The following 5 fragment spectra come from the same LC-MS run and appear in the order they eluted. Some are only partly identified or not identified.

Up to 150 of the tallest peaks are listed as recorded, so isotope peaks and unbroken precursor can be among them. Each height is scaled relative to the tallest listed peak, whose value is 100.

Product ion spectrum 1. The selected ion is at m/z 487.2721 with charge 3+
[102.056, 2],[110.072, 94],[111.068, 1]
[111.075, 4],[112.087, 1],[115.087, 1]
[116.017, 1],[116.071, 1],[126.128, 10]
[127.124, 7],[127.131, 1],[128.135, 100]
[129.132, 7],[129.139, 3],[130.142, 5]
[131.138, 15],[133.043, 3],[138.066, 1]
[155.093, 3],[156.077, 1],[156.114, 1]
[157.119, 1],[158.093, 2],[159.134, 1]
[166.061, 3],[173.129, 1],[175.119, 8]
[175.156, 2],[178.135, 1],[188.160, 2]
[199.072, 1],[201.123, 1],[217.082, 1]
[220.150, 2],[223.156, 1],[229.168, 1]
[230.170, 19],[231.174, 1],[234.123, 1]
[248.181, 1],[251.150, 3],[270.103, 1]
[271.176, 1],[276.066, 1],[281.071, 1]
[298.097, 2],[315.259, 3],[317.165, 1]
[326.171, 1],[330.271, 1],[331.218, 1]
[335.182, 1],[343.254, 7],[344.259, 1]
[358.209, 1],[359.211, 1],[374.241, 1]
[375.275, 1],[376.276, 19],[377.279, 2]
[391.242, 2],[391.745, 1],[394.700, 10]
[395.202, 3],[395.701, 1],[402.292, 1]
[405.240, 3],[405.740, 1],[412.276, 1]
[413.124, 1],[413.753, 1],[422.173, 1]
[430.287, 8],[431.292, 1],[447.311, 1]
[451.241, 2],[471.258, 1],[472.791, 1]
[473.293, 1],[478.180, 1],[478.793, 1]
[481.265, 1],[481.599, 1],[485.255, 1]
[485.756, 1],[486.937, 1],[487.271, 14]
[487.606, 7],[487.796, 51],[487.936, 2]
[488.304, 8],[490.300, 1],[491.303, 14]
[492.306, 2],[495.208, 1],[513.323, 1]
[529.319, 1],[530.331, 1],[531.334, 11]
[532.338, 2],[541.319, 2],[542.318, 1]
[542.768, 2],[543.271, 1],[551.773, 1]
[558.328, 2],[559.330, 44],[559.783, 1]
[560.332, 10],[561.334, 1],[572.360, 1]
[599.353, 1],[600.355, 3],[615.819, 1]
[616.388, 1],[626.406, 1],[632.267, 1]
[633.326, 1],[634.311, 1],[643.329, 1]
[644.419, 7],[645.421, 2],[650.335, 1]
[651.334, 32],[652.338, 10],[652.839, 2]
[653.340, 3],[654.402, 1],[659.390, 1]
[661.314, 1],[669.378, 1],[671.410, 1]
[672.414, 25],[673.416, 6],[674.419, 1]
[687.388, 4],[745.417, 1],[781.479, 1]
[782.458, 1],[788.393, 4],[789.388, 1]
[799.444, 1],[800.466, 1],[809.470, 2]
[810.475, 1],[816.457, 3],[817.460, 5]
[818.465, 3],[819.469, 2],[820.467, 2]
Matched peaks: 128.135 is reporter; 110.072 is immonium H; 559.330 is b3; 651.334 is y3; 672.414 is b4; 230.170 is cleaved tag; 376.276 is y1; 131.138 is reporter; 487.271 is prec^3; 491.303 is y2; 531.334 is a3; 394.700 is y4^2; 126.128 is reporter; 560.332 is b3+i; 652.338 is y3+i; 430.287 is b2; 129.132 is reporter; 127.124 is reporter; 487.606 is prec^3+i; 343.254 is b1; 644.419 is a4; 673.416 is b4+i; 130.142 is reporter; 788.393 is y4; 111.075 is immonium H+i; 133.043 is immonium C(cam); 251.150 is internal LH; 405.240 is b5^2; 315.259 is a1; 395.202 is y4^2+i; 653.340 is y3+2i; 129.139 is reporter; 492.306 is y2+i; 541.319 is b3-H2O; 532.338 is a3+i; 487.936 is prec^3+2i; 377.279 is y1+i; 298.097 is internal HC(cam); 451.241 is y5^2; 645.421 is a4+i; 809.470 is b5; 542.768 is b7^2; 102.056 is immonium E; 412.276 is b2-H2O; 223.156 is internal LH-CO; 431.292 is b2+i; 231.174 is cleaved tag+i; 405.740 is b5^2+i; 402.292 is a2; 127.131 is reporter; 634.311 is y3-NH3; 781.479 is a5; 326.171 is y3^2; 561.334 is b3+2i; 674.419 is b4+2i; 217.082 is internal SE; 485.255 is b6^2; 413.124 is internal HC(cam)D; 344.259 is b1+i; 473.293 is y2-H2O; 481.599 is prec-NH3^3; 199.072 is internal SE-H2O; 654.402 is b4-H2O; 810.475 is b5+i; 543.271 is b7^2+i; 270.103 is internal HC(cam)-CO; 395.701 is y4^2+2i; 542.318 is b3-H2O+i; 317.165 is y3-H2O^2; 485.756 is b6^2+i; 481.265 is prec-H2O^3; 633.326 is y3-H2O; 276.066 is internal C(cam)D
Candidate sequences:
#1 (tmt)-LSELHC(cam)DK(tmt) (confidence 99%)
Molecular formula: C57[13C]8H108N14[15N]2O19S
Mass error: +2.6 ppm
Neutral mass: 1458.794 Da
Order not fixed by the main ion series: none

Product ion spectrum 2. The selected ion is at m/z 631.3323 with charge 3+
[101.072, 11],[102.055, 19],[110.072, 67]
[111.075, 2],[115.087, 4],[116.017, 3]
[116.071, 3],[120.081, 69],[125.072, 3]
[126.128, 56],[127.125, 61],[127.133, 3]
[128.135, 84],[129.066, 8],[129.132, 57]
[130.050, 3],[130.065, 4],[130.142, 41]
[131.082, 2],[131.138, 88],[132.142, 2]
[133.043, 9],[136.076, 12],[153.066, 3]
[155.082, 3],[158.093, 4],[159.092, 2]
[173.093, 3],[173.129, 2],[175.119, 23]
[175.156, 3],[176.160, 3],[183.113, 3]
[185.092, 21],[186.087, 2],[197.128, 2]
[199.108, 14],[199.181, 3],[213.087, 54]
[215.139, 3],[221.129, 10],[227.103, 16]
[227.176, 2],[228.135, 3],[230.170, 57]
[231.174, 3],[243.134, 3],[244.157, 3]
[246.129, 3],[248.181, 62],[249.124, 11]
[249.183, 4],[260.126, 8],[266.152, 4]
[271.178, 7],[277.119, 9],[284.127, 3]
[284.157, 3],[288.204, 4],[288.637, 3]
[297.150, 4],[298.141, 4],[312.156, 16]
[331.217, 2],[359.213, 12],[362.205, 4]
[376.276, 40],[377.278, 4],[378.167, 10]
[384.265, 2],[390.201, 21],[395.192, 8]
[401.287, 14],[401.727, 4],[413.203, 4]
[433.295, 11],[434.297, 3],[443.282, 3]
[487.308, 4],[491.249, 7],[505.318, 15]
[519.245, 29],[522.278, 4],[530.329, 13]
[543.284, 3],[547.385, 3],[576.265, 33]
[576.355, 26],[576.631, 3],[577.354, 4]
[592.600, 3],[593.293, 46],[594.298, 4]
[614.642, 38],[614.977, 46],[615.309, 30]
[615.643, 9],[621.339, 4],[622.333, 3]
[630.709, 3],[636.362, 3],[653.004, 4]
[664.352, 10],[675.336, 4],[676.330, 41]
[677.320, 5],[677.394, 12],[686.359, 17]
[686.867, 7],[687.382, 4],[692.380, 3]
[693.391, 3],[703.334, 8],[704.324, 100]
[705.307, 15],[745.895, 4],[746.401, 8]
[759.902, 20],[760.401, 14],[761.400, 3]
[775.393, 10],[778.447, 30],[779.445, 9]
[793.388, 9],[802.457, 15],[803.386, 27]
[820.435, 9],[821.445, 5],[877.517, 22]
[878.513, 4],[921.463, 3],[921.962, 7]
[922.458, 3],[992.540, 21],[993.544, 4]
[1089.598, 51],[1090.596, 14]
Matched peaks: 704.324 is b4; 131.138 is reporter; 128.135 is reporter; 120.081 is immonium F; 127.125 is reporter; 230.170 is cleaved tag; 129.132 is reporter; 126.128 is reporter; 1089.598 is y9; 130.142 is reporter; 676.330 is a4; 576.265 is b3; 778.447 is y6; 519.245 is b2; 803.386 is b5; 175.119 is y1; 877.517 is y7; 390.201 is b1; 992.540 is y8; 102.055 is immonium E; 312.156 is internal VPD; 401.287 is y3; 1090.596 is y9+i; 530.329 is y4; 677.394 is y5; 101.072 is immonium Q; 378.167 is internal TFE; 775.393 is a5; 133.043 is immonium C(cam); 779.445 is y6+i; 491.249 is a2; 271.178 is y2-NH3; 362.205 is a1; 288.204 is y2; 993.544 is y8+i; 413.203 is internal PDVT; 878.513 is y7+i; 687.382 is y12^2; 158.093 is y1-NH3; 231.174 is cleaved tag+i; 127.133 is reporter; 384.265 is y3-NH3; 132.142 is reporter+i
Candidate sequences:
#1 (tmt)-C(cam)EGQVPDVTFELLR (confidence 99%)
Molecular formula: C80[13C]4H135N20[15N]O26S
Mass error: +2.0 ppm
Neutral mass: 1890.975 Da
Order not fixed by the main ion series: none

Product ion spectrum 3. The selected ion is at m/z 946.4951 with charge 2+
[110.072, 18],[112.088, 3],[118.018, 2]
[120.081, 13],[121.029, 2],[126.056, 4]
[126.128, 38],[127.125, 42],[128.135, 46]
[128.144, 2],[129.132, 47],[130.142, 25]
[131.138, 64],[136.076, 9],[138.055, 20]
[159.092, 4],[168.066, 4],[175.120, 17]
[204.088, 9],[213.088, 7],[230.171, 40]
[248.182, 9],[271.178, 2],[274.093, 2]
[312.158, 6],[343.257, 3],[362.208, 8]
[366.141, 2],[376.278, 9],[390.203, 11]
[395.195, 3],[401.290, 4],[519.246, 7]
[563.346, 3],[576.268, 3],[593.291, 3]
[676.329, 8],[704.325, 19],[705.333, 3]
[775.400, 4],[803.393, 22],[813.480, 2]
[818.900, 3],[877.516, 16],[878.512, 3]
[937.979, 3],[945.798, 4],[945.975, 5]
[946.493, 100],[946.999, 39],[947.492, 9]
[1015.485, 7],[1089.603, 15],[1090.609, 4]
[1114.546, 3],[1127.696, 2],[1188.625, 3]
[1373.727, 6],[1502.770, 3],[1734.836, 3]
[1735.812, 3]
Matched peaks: 946.493 is prec^2; 131.138 is reporter; 129.132 is reporter; 128.135 is reporter; 127.125 is reporter; 230.171 is cleaved tag; 946.999 is prec^2+i; 126.128 is reporter; 130.142 is reporter; 803.393 is b5; 704.325 is b4; 175.120 is y1; 877.516 is y7; 1089.603 is y9; 120.081 is immonium F; 390.203 is b1; 676.329 is a4; 362.208 is a1; 519.246 is b2; 1015.485 is b7; 213.088 is internal PD; 312.158 is internal VPD; 1373.727 is y12; 401.290 is y3; 775.400 is a5; 1090.609 is y9+i; 112.088 is immonium R-NH3; 878.512 is y7+i; 1502.770 is y13; 576.268 is b3; 705.333 is b4+i; 937.979 is prec-NH3^2; 1114.546 is b8; 271.178 is y2-NH3
Candidate sequences:
#1 (tmt)-C(cam)EGQVPDVTFELLR (confidence 99%)
Molecular formula: C80[13C]4H135N20[15N]O26S
Mass error: +2.3 ppm
Neutral mass: 1890.976 Da
Order not fixed by the main ion series: P6-D7, T9-E11

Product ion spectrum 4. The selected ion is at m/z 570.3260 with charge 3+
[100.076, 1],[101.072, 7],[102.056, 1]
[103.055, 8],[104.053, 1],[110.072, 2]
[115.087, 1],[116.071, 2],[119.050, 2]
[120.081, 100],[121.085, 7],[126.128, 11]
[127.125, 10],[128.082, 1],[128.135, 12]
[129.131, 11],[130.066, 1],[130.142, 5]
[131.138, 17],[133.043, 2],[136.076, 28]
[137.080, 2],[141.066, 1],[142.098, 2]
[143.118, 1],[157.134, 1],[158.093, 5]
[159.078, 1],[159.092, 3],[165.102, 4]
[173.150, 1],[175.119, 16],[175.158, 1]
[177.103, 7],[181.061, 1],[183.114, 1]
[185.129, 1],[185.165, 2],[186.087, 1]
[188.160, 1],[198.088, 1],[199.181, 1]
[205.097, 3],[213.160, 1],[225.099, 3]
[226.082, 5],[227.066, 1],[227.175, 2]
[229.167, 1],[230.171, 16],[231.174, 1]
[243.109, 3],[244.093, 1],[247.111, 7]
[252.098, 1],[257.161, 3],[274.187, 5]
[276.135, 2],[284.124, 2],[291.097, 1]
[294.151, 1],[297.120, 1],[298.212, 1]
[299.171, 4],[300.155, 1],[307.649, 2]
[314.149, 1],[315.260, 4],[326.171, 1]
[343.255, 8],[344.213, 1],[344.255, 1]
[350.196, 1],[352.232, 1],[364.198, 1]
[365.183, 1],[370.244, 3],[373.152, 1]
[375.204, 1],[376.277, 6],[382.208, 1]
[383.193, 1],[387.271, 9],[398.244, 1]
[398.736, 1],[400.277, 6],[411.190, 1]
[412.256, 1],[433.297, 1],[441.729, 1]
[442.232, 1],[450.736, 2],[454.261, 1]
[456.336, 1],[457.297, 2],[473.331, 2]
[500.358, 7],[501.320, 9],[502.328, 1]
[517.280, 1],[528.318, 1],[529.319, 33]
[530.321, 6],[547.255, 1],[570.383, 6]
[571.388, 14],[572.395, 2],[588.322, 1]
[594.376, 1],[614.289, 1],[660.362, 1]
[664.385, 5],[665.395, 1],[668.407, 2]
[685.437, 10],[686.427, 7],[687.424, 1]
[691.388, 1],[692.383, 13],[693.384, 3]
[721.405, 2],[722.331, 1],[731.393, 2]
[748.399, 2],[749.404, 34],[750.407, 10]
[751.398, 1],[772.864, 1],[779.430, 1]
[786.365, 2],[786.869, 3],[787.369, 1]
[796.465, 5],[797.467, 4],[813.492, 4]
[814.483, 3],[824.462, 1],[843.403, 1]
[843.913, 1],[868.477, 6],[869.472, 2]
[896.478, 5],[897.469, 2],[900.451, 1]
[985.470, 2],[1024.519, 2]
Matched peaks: 120.081 is immonium F; 749.404 is b5; 529.319 is b3; 136.076 is immonium Y; 131.138 is reporter; 175.119 is y1; 230.171 is cleaved tag; 692.383 is b4; 128.135 is reporter; 126.128 is reporter; 129.131 is reporter; 127.125 is reporter; 750.407 is b5+i; 685.437 is y6; 501.320 is a3; 387.271 is y3; 343.255 is b1; 177.103 is internal GF-CO; 500.358 is y4; 101.072 is immonium Q; 121.085 is immonium F+i; 868.477 is a6; 400.277 is b2; 530.321 is b3+i; 130.142 is reporter; 796.465 is y7-NH3; 664.385 is a4; 896.478 is b6; 274.187 is y2; 158.093 is y1-NH3; 797.467 is y7-NH3+i; 813.492 is y7; 315.260 is a1; 299.171 is internal NAL; 257.161 is y2-NH3; 205.097 is internal GF; 243.109 is internal QN; 693.384 is b4+i; 370.244 is y3-NH3; 869.472 is a6+i; 668.407 is y6-NH3; 721.405 is a5; 731.393 is b5-H2O; 276.135 is internal FQ; 185.165 is internal LV-CO; 137.080 is immonium Y+i; 227.175 is internal LL; 1024.519 is b7; 398.736 is y7-NH3^2; 185.129 is internal AL; 298.212 is internal ALL; 102.056 is immonium E; 231.174 is cleaved tag+i; 157.134 is internal AL-CO; 213.160 is internal LV; 199.181 is internal LL-CO; 186.087 is internal NA; 665.395 is a4+i; 412.256 is internal NALL; 314.149 is internal QNA; 344.255 is b1+i
Candidate sequences:
#1 (tmt)-LGEYGFQNALLVR (confidence 50%)
#2 (tmt)-LGEYGFQNALIVR (confidence 50%)
The I/L forms fit the peaks equally well.
Neutral mass: 1707.956 Da

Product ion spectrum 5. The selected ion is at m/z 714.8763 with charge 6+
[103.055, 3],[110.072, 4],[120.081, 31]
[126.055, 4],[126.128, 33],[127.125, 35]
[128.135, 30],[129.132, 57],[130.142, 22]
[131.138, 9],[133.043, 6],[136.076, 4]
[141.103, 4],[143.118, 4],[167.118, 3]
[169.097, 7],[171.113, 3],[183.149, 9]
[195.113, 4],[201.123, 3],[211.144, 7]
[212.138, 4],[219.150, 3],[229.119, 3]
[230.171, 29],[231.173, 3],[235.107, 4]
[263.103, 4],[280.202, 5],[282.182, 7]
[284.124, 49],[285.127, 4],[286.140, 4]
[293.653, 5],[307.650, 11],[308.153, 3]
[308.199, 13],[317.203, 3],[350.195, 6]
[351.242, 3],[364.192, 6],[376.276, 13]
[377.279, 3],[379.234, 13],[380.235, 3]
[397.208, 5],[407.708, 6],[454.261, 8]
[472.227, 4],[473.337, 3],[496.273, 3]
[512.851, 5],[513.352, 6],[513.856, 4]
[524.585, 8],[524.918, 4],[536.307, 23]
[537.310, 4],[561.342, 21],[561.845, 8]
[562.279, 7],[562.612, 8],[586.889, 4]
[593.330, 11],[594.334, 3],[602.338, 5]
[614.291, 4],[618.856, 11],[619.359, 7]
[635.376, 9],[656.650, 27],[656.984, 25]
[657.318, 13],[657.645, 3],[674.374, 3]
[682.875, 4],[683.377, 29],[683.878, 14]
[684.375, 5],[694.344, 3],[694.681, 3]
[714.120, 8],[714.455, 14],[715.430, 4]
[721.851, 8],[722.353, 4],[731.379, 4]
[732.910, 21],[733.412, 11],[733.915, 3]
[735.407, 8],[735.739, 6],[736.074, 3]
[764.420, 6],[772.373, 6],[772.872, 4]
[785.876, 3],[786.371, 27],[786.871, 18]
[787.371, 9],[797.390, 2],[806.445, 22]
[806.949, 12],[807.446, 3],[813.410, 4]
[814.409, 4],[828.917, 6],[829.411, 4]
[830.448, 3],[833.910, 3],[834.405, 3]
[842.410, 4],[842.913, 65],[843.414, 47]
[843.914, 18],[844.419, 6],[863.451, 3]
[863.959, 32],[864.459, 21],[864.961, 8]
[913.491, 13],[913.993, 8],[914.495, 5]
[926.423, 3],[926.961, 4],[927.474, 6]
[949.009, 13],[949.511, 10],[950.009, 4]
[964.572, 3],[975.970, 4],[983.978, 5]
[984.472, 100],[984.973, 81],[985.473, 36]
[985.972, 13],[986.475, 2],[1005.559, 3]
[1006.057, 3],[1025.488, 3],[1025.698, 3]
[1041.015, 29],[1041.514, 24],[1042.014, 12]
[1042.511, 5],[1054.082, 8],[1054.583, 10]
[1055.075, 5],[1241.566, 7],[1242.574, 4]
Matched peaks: 984.472 is b15^2; 984.973 is b15^2+i; 842.913 is b12^2; 129.132 is reporter; 284.124 is internal PAD; 843.414 is b12^2+i; 985.473 is b15^2+2i; 127.125 is reporter; 126.128 is reporter; 863.959 is y10^2; 120.081 is immonium F; 128.135 is reporter; 230.171 is cleaved tag; 683.377 is y7^2; 1041.015 is b16^2; 786.371 is b11^2; 656.650 is b15^3; 656.984 is b15^3+i; 1041.514 is b16^2+i; 536.307 is y2; 130.142 is reporter; 806.445 is y9^2; 561.342 is y5^2; 864.459 is y10^2+i; 732.910 is y8^2; 786.871 is b11^2+i; 843.914 is b12^2+2i; 683.878 is y7^2+i; 657.318 is b15^3+2i; 376.276 is y1; 308.199 is internal LPP; 379.234 is internal PPLA; 985.972 is b15^2+3i; 949.009 is y12^2; 913.491 is y11^2; 806.949 is y9^2+i; 1042.014 is b16^2+2i; 307.650 is b3^2; 618.856 is y6^2; 733.412 is y8^2+i; 593.330 is internal PPLAVD; 949.511 is y12^2+i; 1054.583 is y14^2+i; 131.138 is reporter; 183.149 is internal LP-CO; 787.371 is b11^2+2i; 635.376 is y3; 913.993 is y11^2+i; 864.961 is y10^2+2i; 561.845 is y5^2+i; 735.407 is y15^3; 524.585 is b11^3; 562.612 is b12^3+i; 454.261 is b2; 721.851 is b10^2; 1054.082 is y14^2; 562.279 is b12^3; 619.359 is y6^2+i; 211.144 is internal LP; 169.097 is internal PA; 282.182 is internal LPA; 364.192 is b4^2; 735.739 is y15^3+i; 133.043 is immonium C(cam); 844.419 is b12^2+3i; 764.420 is y4; 407.708 is b5^2; 1055.075 is y14^2+2i; 397.208 is internal LPAD; 1042.511 is b16^2+3i; 684.375 is y7^2+2i; 602.338 is internal EDK(tmt); 914.495 is y11^2+2i; 472.227 is b6^2; 537.310 is y2+i; 285.127 is internal PAD+i; 110.072 is immonium H; 286.140 is internal AVD; 143.118 is internal AV-CO; 195.113 is internal PP; 722.353 is b10^2+i; 926.961 is b14^2; 950.009 is y12^2+2i; 614.291 is b3; 235.107 is internal DF-CO; 141.103 is internal PA-CO; 814.409 is b5; 731.379 is internal EDK(tmt)E; 524.918 is b11^3+i; 263.103 is internal DF; 733.915 is y8^2+2i; 201.123 is internal IS; 674.374 is y7-H2O^2; 1006.057 is y13^2+i; 694.344 is b16^3; 171.113 is internal AV; 807.446 is y9^2+2i; 308.153 is b3^2+i; 377.279 is y1+i; 231.173 is cleaved tag+i; 594.334 is internal PPLAVD+i; 1005.559 is y13^2; 317.203 is b1; 380.235 is internal PPLA+i; 229.119 is internal EV; 167.118 is internal PP-CO; 834.405 is b12-H2O^2+i; 833.910 is b12-H2O^2; 694.681 is b16^3+i; 736.074 is y15^3+2i
Candidate sequences:
#1 (tmt)-SHC(cam)ISEVERDELPADLPPLAVDFVEDK(tmt)EVC(cam)K(tmt) (confidence 99%)
Molecular formula: C179[13C]12H306N43[15N]3O60S2
Mass error: +1.8 ppm
Neutral mass: 4283.214 Da
Order not fixed by the main ion series: V7-D10, P13-A14

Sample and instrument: Source species: Felis catus. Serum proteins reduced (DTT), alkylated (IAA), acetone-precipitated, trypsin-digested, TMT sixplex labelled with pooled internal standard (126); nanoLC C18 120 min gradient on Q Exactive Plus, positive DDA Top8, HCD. Conditions of this sample: material: serum. The digesting enzyme was trypsin.